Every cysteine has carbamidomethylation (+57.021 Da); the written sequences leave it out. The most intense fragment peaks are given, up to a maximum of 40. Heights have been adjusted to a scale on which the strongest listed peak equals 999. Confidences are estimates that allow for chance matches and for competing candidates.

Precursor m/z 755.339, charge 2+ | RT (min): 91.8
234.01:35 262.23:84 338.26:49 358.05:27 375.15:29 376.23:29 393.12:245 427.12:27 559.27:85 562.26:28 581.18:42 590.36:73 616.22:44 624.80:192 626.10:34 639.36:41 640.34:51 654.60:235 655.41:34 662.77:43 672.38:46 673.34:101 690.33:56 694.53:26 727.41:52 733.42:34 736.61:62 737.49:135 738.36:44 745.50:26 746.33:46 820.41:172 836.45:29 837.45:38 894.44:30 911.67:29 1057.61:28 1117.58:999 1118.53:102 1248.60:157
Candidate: NFMPSIFGYDYR (prob. 0.90)
PTMs: none; Molecular formula: C71H96N16O19S; Theoretical neutral mass: 1508.6758 Da; Cleavages seen: 7 of 11; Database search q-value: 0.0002; Protein's organism: Myxococcus xanthus; Residues whose order the peaks leave open: N1-F2, P4-I6, Y11-R12
Matched peaks: 262.23 [b2]; 338.26 [y2]; 375.15 [b3-H2O]; 376.23 [b3-NH3]; 393.12 [b3]; 559.27 [b5-H2O]; 616.22 [y4]; 624.80 [y10^2]; 672.38 [b6-H2O]; 673.34 [y5]; 690.33 [b6]; 820.41 [y6]; 837.45 [b7]; 894.44 [b8]; 1057.61 [b9]; 1117.58 [y9]; 1118.53 [y9+i]; 1248.60 [y10]

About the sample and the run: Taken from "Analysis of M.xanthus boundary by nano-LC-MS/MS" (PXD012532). Species of origin: Myxococcus xanthus DK 1622. Experimental condition: strain: DK1622; material: colony cells from interaction zone; medium: CTT agar (1.5%); pairing: wild type with wild type (non-boundary); genotype: wild type. Protease for the digest: trypsin. The mass spectrometer used was LTQ Orbitrap Velos, with CID as the fragmentation method. Fragment masses are of low resolution, good to about 0.5 m/z.